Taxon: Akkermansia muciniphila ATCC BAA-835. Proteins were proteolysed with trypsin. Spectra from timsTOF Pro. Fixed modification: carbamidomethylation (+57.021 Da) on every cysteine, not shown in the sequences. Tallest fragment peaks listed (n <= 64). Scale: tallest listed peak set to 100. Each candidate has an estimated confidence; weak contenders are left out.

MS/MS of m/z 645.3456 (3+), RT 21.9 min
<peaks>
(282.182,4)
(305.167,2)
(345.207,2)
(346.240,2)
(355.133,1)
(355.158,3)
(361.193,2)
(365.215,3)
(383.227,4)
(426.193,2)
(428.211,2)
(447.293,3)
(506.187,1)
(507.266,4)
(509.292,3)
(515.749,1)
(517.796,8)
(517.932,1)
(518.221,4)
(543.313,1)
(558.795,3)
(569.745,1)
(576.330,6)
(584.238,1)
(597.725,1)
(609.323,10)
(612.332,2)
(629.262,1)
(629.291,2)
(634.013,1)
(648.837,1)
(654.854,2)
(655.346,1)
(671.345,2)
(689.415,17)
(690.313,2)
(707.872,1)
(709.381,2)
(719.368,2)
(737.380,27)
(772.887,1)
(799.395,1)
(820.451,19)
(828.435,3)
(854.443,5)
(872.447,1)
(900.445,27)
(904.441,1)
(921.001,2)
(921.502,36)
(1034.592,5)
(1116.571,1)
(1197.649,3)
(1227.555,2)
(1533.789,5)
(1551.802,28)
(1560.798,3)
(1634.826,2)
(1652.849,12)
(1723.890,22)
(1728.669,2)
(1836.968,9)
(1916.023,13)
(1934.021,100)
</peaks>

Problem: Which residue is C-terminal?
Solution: K, lysine.

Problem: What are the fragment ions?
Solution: b3 282.182; y6^2 345.207; y3 346.240; internal PEQ 355.158; b4-18 365.215; b4 383.227; y4 447.293; y9-17^2 509.292; y9^2 517.796; internal PEQY 518.221; y5 576.330; b6 609.323; y11-17^2 654.854; y6 689.415; a7 709.381; b7-18 719.368; b7 737.380; y7 820.451; a8 872.447; b8 900.445; y8 921.502; y9 1034.592; y10 1197.649; y13-18 1533.789; y13 1551.802; y14-18 1634.826; y14 1652.849; y15 1723.890; y16 1836.968; parent 1934.021

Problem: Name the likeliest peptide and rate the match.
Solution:
1) PIATPEQYITMLETAKK (confidence 0.99)